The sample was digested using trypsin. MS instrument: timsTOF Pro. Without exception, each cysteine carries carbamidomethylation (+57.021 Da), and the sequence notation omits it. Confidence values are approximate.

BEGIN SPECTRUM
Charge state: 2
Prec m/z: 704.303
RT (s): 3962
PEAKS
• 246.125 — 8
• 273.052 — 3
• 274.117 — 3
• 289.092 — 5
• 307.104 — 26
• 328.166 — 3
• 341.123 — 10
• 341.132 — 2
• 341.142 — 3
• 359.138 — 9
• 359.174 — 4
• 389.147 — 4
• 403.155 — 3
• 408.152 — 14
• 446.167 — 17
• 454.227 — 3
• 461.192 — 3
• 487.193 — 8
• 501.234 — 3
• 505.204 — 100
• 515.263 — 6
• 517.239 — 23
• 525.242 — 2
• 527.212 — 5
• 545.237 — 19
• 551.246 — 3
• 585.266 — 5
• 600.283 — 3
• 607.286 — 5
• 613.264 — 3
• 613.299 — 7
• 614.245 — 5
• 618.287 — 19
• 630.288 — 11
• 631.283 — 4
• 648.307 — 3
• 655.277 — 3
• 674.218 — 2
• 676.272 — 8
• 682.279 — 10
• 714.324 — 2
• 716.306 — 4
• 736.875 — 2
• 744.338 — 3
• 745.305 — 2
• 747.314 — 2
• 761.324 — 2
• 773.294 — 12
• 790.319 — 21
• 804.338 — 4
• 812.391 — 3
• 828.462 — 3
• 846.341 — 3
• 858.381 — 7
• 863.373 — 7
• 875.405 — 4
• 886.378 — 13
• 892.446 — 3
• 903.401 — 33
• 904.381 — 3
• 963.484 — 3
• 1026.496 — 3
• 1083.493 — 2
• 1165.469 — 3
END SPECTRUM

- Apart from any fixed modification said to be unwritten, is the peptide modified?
  Negative.

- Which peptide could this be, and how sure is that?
  CIDGVMNLPTCQ - confident

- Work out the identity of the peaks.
  y2 = 307.104, y3 = 408.152, y4 = 505.204, y5 = 618.287, y7 = 863.373, b2 = 274.117, b3 = 389.147, b4 = 446.167, b5 = 545.237, b6 = 676.272, b7 = 790.319, b8 = 903.401, y2-H2O = 289.092, y4-H2O = 487.193, y5-H2O = 600.283, y6-H2O = 714.324, y7-NH3 = 846.341, b7-NH3 = 773.294, b8-NH3 = 886.378, b10-H2O = 1083.493, a2 = 246.125, a5 = 517.239, a8 = 875.405, int PTC-H2O = 341.123, int PTC = 359.138, int MNL = 359.174

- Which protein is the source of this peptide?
  Complement factor H (A0A8C9YDB2, Sander lucioperca), residues 876 to 887 (not unique: other genes encoding it, 2).

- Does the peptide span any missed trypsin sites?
  The peptide contains none.

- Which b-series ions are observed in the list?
  b2, b3, b4, b5, b6, b7 and b8.